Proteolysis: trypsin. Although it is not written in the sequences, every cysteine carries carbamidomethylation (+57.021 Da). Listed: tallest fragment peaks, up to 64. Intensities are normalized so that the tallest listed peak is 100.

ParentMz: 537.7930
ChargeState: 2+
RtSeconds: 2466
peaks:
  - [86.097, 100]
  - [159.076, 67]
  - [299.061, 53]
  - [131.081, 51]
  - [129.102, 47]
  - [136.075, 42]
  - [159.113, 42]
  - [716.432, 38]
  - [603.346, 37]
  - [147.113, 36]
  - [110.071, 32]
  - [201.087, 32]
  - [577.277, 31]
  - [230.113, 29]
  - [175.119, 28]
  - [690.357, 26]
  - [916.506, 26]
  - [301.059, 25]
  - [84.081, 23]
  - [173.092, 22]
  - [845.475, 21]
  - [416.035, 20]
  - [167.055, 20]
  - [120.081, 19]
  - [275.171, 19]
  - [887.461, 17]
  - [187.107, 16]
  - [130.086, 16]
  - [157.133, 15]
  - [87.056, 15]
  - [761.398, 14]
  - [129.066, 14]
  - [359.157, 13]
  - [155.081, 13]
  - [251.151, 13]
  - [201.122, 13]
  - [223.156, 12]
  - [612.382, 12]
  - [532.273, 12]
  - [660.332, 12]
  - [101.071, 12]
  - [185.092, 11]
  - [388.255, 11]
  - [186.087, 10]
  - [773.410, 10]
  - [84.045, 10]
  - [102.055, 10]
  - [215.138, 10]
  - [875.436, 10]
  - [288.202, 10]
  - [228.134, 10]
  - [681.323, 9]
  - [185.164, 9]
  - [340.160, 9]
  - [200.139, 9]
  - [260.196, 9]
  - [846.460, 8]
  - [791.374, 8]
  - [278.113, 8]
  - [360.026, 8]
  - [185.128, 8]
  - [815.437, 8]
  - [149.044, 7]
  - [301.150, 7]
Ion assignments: 147.11: y1 | 275.17: y3 | 388.26: y4 | 603.35: y6 | 716.43: y7 | 845.48: y8 | 916.51: y9 | 159.08: b2 | 230.11: b3 | 359.16: b4 | 129.10: y1-18 | 130.09: y1-17 | 200.14: y2-18 | 201.12: y2-17 | 131.08: a2 | 84.05: imm(E-18) | 84.08: imm(K-17) | 86.10: imm(L/I) | 101.07: imm(Q) | 102.06: imm(E)
Candidate sequences:
1. SAAELSQIGAK [0.99]
Mods: none
Monoisotopic mass: 1073.5717 Da
Cleavages seen: 7 of 10
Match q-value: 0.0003
Measured neutral mass: 1073.571 Da
Order taken from the database: S1-A2, S6-Q7, G9-A10